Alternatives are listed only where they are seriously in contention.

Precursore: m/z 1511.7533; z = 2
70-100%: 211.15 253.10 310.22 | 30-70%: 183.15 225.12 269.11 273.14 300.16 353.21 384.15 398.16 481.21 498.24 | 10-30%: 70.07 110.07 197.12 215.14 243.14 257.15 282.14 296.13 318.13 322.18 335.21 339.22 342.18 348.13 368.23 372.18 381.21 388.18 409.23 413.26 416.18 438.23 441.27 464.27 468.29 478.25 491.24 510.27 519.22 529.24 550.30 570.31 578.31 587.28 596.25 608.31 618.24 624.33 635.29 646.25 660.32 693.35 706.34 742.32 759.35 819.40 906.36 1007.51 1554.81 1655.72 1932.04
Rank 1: ELGVPIVMHDYLTGGFTANTSLAHYC[Carbamidomethyl]R
Conf.: highly likely
Next best: none close
Modified residues: carbamidomethylation on C26
Molecular formula: C134H204N36O40S2
Precursor error: +14.7 ppm
Matched intensity: 35%
Cleavages seen: 12 of 26
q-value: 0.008
Measured neutral mass: 3021.492 Da
Order taken from the database: E1-L2, V4-D10, Y11-L12, G14-N19, C26-R27
Fragment annotation: {"300.16": "b3", "225.12": "b2-H2O", "481.21": "y3-NH3", "498.24": "y3", "635.29": "y4", "1007.51": "y8", "706.34": "y5", "215.14": "a2", "110.07": "imm(H)", "282.14": "b3-H2O", "478.25": "b5-H2O", "243.14": "b2", "468.29": "a5", "381.21": "b4-H2O", "70.07": "imm(P)", "618.24": "y4-NH3", "819.40": "y6", "1554.81": "y14", "1655.72": "y15", "335.21": "y2", "906.36": "y7", "1932.04": "y17", "318.13": "y2-NH3"}

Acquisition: Sample origin: Canavalia ensiformis. The protease used was trypsin. What were the spectra measured on? Q-Tof micro. Fragments were measured at unit resolution, so match them within 0.5 m/z.